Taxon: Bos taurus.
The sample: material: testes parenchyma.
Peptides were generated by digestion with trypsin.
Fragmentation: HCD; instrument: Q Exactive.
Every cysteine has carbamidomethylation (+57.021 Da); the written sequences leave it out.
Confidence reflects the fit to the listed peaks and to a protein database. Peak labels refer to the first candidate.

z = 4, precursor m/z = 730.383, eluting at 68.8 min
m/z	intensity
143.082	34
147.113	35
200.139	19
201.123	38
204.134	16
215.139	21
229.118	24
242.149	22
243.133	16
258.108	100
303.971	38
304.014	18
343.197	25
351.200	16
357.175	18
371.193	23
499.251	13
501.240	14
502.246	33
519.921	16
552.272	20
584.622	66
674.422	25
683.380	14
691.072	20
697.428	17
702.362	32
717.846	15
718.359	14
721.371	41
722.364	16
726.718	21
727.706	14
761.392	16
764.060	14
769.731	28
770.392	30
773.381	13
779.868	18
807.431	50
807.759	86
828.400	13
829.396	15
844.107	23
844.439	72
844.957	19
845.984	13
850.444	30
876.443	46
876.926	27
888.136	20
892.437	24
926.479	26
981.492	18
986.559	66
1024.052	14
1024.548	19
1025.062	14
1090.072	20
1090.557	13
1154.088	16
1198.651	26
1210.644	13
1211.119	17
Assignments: 143.082: b2; 147.113: y1; 204.134: y2; 258.108: b3; 343.197: a4; 351.200: y3; 357.175: int(DLQ); 371.193: b4; 499.251: b5; 674.422: y6; 726.718: y19^3; 769.731: y20^3; 807.431: y21^3; 807.759: y21^3 13C; 986.559: y9; 1024.052: y18^2; 1024.548: y18^2 13C; 1154.088: y20^2; 1198.651: y11; 1210.644: y21^2
First choice: AADLQLEMTQEPHKKPDPSQPLLFGK, probability 0.99
Modified residues: none
Elemental formula: C130H208N34O40S
Theoretical neutral mass: 2917.5008 Da
Backbone bonds with an ion: 13 of 25
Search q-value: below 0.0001
Taxon: Bos taurus
Precursor neutral mass: 2917.503 Da